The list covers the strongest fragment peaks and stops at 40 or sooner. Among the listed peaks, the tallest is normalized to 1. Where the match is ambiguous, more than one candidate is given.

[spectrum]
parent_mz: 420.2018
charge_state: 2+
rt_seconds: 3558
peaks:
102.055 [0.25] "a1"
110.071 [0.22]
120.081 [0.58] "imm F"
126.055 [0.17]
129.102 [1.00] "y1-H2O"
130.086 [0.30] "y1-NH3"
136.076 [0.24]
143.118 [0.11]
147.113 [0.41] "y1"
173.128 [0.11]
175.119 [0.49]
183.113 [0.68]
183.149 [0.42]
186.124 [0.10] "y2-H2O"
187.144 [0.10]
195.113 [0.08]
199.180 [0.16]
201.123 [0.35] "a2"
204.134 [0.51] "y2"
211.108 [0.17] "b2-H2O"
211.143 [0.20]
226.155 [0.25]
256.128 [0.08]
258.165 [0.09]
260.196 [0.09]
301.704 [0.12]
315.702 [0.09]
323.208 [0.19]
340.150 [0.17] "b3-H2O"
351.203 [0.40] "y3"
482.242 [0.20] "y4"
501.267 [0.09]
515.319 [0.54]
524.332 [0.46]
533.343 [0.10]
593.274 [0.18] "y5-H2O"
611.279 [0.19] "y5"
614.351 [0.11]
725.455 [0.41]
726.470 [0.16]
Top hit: EVEMFGK (confident)
Mods: none | Observed mass: 838.389 Da | Residues whose order the peaks leave open: E1-V2

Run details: Species of origin: Mus musculus. Conditions of this sample: genotype: wild type; material: lung; extract: integral membrane fraction (carbonate-extracted); time: adult. Enzyme: trypsin.